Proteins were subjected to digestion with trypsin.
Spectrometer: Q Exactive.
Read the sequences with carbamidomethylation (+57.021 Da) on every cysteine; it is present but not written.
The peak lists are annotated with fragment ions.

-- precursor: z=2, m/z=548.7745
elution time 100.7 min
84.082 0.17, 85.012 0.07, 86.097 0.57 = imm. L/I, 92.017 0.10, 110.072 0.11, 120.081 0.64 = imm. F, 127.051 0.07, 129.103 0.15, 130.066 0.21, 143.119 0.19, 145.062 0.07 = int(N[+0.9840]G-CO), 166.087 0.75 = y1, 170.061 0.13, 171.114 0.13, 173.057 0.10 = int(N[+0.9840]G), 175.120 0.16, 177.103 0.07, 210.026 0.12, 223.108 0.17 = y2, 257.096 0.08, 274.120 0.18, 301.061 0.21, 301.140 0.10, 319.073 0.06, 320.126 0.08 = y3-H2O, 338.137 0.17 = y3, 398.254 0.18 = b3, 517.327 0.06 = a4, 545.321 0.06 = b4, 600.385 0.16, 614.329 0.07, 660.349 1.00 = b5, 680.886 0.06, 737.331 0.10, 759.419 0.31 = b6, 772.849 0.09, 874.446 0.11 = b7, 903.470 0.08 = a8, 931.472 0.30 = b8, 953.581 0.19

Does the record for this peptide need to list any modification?
Yes. Present: deamidation on N7.

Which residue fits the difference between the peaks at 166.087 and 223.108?
The observed gap, 57.021, agrees with the residue mass of glycine (G), 57.021.

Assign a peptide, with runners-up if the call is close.
RLQFDVN[+0.9840]GF
Est. probability: 0.99
Not ruled out: none

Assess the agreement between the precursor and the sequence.
Referenced to the computed m/z of 548.7747, the error is -0.4 ppm.